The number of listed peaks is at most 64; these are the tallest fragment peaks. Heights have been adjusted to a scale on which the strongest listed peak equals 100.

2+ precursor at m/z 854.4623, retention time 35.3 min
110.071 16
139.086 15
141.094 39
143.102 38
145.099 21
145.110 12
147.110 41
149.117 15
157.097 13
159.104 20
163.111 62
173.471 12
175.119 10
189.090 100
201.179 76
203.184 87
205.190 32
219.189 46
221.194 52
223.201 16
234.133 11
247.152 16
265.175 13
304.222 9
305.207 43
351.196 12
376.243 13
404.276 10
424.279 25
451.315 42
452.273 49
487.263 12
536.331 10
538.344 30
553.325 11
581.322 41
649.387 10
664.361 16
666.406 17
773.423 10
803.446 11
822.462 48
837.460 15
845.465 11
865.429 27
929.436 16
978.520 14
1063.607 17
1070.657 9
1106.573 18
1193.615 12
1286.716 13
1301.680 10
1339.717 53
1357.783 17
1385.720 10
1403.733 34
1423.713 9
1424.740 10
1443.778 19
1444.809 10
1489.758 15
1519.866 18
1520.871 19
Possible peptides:
- [+304.2054]-FEM[+15.9949]SNLQSK[+304.2054] (0.99)
Modifications: an iTRAQ 8-plex tag on the N-terminus, oxidation on M3 and an iTRAQ 8-plex tag on K9 | Calculated monoisotopic mass: 1706.9123 Da | Mass error: -1.3 ppm | Bonds covered: 6 of 8 | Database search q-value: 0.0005 | Termini: one end was not made by the enzyme | Residues whose order the peaks leave open: M3-N5
Fragment assignments:
- a1, 424.279
- y1, 451.315
- b1, 452.273
- y2, 538.344
- a2, 553.325
- b2, 581.322
- y3-NH3, 649.387
- b3-CH4SO, 664.361
- y3, 666.406
- precursor-CH4SO^2, 822.462
- precursor-H2O^2, 845.465
- b5-CH4SO, 865.429
- b5, 929.436
- b6-CH4SO, 978.520
- b7-CH4SO, 1106.573

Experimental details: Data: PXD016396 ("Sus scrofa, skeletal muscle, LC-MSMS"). Sample organism: Sus scrofa domesticus. Conditions of this sample: run type: fraction series; strain: Duroc x Landrace x Large White crossbred; material: longissimus dorsi skeletal muscle; multiplexed diets: control (1.31% lysine), lysine deficiency (0.83% lysine), lysine rescue, pooled reference; fraction: 12. Protease for the digest: trypsin. Instrument: Orbitrap Fusion, HCD.